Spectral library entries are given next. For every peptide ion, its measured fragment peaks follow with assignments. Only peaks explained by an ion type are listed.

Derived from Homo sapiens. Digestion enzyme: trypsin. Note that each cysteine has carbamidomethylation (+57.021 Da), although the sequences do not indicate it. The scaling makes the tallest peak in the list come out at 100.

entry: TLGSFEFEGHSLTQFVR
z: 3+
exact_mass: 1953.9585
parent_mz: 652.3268
ions:
  - [272.165, 5, "b(3)+"]
  - [274.187, 7, "y(2)+"]
  - [277.116, 5, "int. FE"]
  - [359.196, 7, "b(4)+"]
  - [617.305, 7, "b(6)-H2O+"]
  - [646.655, 5, "prec-NH3+++"]
  - [650.363, 14, "y(5)+"]
  - [660.838, 15, "y(11)++"]
  - [716.357, 5, "y(12)-H2O++"]
  - [725.363, 11, "y(12)++"]
  - [763.450, 5, "y(6)+"]
  - [798.890, 36, "y(13)++"]
  - [833.902, 6, "y(14)-NH3++"]
  - [850.479, 9, "y(7)+"]
  - [851.479, 10, "y(7)+ isotope"]
  - [861.916, 9, "y(15)-H2O++"]
  - [870.922, 100, "y(15)++"]
  - [927.472, 9, "y(16)++"]
  - [1044.565, 6, "y(9)+"]
  - [1173.597, 5, "y(10)+"]
Probability: 99%